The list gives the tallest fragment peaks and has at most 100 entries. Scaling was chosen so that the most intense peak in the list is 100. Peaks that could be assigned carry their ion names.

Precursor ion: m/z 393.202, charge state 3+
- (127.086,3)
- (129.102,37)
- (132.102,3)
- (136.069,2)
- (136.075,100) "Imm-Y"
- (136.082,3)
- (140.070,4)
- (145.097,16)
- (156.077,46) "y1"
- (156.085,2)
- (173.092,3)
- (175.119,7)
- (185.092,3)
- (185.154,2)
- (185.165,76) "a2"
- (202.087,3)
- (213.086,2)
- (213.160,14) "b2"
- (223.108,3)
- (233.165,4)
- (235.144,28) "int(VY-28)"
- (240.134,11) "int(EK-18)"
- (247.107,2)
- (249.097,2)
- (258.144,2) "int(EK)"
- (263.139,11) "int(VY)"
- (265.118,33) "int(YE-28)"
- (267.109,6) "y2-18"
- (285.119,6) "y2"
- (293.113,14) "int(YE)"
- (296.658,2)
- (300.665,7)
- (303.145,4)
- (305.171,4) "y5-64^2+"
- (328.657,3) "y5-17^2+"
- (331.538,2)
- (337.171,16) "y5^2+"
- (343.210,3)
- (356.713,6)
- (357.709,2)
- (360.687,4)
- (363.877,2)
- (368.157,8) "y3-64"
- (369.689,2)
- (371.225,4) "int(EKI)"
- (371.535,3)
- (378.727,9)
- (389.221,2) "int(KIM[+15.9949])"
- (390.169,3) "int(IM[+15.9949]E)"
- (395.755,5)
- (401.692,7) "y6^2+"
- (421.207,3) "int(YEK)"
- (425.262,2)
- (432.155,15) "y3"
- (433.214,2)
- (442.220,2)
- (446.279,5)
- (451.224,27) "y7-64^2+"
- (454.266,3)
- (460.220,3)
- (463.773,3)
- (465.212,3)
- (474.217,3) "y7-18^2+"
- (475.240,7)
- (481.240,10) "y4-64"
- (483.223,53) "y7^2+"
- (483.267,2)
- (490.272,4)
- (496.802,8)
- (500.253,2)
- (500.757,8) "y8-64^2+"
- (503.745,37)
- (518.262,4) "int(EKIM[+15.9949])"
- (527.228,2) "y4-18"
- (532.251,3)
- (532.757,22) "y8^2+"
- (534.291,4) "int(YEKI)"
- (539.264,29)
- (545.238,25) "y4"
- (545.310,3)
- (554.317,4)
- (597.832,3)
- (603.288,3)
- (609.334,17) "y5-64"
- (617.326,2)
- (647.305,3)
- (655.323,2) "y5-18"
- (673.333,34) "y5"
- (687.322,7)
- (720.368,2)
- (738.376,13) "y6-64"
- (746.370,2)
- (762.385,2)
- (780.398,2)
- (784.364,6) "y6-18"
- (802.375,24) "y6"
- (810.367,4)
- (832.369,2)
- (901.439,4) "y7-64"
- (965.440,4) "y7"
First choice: IVYEKIM[+15.9949]EH, probability 0.99
Chemical formula: C53H84N12O16S
Monoisotopic mass: 1176.5849 Da
Intensity explained: 69%
Bonds covered: 8 of 8
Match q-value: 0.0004
Residues the ladder does not order: none

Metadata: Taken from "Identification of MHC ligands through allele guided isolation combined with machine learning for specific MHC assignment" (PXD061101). Sample source (organism): Homo sapiens. Measurement was carried out with no protease digestion. Spectra were acquired by HCD fragmentation; the instrument was Q Exactive.